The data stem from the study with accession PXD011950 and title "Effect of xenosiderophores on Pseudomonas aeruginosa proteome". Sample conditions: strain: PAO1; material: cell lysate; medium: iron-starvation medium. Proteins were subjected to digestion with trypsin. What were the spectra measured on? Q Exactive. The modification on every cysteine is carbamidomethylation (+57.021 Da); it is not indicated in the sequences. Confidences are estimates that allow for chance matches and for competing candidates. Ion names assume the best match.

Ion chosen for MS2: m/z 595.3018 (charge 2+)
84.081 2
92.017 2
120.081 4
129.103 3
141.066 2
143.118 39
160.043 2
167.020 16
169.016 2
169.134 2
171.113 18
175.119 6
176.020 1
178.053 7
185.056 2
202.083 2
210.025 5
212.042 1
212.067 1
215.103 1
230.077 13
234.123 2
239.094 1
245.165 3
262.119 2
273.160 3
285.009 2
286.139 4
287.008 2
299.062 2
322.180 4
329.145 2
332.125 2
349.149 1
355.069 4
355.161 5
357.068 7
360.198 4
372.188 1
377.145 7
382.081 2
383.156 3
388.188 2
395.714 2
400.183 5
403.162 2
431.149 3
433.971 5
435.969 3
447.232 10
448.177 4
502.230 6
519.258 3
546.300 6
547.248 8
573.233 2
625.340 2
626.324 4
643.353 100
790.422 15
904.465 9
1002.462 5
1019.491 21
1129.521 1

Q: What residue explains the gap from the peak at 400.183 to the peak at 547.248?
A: That is a gap of 147.065, so it matches phenylalanine (F) (residue mass 147.068).

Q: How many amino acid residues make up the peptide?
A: 11 residues.

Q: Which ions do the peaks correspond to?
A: 175.119 (y1 +R), 360.198 (y3 +GQ), 447.232 (y4 +S), 546.300 (y5 +V), 643.353 (y6 +P), 322.180 (y6^2+), 790.422 (y7 +F), 395.714 (y7^2+), 904.465 (y8 +N), 1019.491 (y9 +N[+0.9840]), 171.113 (b2 +AV), 286.139 (b3 +N[+0.9840]), 400.183 (b4 +N), 547.248 (b5 +F), 625.340 (y6-18), 626.324 (y6-17), 1002.462 (y9-17), 383.156 (b4-17), 143.118 (a2), 372.188 (a4), 519.258 (a5), 202.083 (internal N[+0.9840]N-28), 215.103 (internal VN[+0.9840]), 230.077 (internal N[+0.9840]N), 234.123 (internal NF-28), 262.119 (internal NF), 329.145 (internal VN[+0.9840]N), 377.145 (internal N[+0.9840]NF), 120.081 (immonium F)

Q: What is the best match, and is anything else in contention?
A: AVN[+0.9840]NFPVSGQR
Certainty: 99%

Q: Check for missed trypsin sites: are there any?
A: The peptide contains none.

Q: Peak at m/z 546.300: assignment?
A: The ion y5 gives the peak at m/z 546.300; it corresponds to the last 5 residues (VSGQR), charge 1+.

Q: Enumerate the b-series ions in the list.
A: b2, b3, b4 and b5.